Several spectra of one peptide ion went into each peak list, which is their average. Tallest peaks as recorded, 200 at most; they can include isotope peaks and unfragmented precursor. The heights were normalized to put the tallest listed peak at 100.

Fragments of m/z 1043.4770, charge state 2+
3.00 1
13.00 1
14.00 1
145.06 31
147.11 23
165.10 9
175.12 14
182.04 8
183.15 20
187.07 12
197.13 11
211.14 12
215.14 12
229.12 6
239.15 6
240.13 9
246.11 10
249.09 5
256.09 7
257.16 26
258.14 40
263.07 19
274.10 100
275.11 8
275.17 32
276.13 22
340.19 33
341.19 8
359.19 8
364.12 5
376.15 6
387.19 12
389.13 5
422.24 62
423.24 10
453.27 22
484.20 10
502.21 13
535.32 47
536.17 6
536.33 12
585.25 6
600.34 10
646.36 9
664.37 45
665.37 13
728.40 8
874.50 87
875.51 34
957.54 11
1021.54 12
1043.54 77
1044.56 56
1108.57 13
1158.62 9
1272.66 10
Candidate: SGEIDM[Oxidation]TNNSM[Oxidation]PIELFQK
P(correct): 99%
Next best: none found
Explained intensity: 84%
Species: Escherichia coli
Residues the ladder does not order: S1-G2, I4-D5, M6-N9, P12-I13
Peak assignments:
145.06  b2
147.11  y1
183.15  PI-28 internal
187.07  GE internal
211.14  PI internal
229.12  ID internal
246.11  a3
249.09  M[Oxidation]T internal
256.09  b3-18
257.16  y2-18
258.14  y2-17
263.07  DM[Oxidation] internal
274.10  b3
275.11  b3 M+1
275.17  y2
276.13  FQ internal
340.19  PIE internal
341.19  PIE internal M+1
364.12  DM[Oxidation]T internal
376.15  IDM[Oxidation] internal
422.24  y3
423.24  y3 M+1
453.27  PIEL internal
484.20  b5-18
502.21  b5
535.32  y4
536.33  y4 M+1
585.25  b6-64
600.34  PIELF internal
646.36  y5-18
664.37  y5
665.37  y5 M+1
728.40  PIELFQ internal
874.50  y7
875.51  y7 M+1
957.54  y8-64
1021.54  y8
1044.56  y9-64
1108.57  y9
1158.62  y10-64
1272.66  y11-64

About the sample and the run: The sample was prepared from Escherichia coli. Fragmentation was carried out by HCD.